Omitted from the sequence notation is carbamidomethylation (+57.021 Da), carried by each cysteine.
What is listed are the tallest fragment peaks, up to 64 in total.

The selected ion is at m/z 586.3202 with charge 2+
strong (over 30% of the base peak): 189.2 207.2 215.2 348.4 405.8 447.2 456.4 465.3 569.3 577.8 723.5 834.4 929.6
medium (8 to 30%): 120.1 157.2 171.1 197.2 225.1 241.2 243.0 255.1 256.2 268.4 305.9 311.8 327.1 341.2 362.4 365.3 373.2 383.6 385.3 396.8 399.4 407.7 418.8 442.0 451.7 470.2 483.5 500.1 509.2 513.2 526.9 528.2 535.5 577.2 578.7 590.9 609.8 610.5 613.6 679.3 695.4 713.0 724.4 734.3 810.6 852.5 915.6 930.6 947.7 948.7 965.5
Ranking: {"ELPLRDQLST": "99%"}
Modified residues: none
Error: +1.2 ppm
Cleavages seen: 4 of 9
Observed mass: 1170.626 Da
Fragment ions: 215.2: a2, 465.3: y8²⁺, 929.6: y8, 577.8: parent-H2O²⁺, 207.2: y2, 120.1: y1, 243.0: b2, 965.5: b8, 930.6: y8 iso1, 852.5: b7, 225.1: b2-H2O

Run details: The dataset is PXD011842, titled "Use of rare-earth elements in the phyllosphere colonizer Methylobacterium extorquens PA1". In terms of species, the sample is from Methylorubrum extorquens PA1. Enzymatic digestion was performed using trypsin. The measurements used Orbitrap Fusion as the mass spectrometer and HCD for fragmentation. Fragment tolerance: 0.5 m/z.